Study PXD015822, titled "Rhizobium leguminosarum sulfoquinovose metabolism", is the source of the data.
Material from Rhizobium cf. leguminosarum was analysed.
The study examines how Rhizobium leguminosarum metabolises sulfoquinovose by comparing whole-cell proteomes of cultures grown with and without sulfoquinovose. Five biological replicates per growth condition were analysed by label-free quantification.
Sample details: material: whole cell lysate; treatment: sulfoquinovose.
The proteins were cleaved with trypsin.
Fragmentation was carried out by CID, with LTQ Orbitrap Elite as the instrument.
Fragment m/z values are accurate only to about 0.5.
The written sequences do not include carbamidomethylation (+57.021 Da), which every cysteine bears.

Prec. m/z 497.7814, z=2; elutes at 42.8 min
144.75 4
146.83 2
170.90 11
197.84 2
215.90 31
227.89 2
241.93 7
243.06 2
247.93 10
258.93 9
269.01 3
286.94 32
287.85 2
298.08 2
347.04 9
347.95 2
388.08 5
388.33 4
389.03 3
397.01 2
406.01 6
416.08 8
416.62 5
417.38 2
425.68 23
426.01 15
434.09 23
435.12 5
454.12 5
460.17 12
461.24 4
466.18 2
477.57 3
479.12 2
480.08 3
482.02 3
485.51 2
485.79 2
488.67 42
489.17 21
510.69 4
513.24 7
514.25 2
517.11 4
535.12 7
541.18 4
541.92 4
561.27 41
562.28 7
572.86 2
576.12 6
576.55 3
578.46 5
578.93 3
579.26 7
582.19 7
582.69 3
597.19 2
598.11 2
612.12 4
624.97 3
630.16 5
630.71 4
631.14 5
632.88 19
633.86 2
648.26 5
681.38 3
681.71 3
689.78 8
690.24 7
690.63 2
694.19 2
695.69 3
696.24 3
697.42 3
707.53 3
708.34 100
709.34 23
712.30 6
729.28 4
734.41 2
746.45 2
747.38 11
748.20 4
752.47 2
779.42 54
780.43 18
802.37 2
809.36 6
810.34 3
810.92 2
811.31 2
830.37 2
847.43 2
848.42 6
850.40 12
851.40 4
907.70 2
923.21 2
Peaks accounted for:
b3 215.90
y2 247.93
a4 258.93
b4-H2O 269.01
b4 286.94
y3 347.04
b5-H2O 416.08
y8 2+ 425.68
b5 434.09
b5 iso1 435.12
y4 460.17
y4 iso1 461.24
p-H2O 2+ 488.67
b6-H2O 517.11
b6 535.12
y5 561.27
y5 iso1 562.28
b7-H2O 630.16
b7 648.26
y6 708.34
y6 iso1 709.34
b8-H2O 729.28
b8 747.38
b8 iso1 748.20
y7 779.42
y7 iso1 780.43
b9-H2O 830.37
b9 848.42
y8 850.40
y8 iso1 851.40
ID: SGAAFTLVTK (confidence 99%)
Calculated mass: 993.5495 Da
Explained intensity: 64%
Cleavages seen: 8 of 9
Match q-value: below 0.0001
Residues whose order the peaks leave open: S1-G2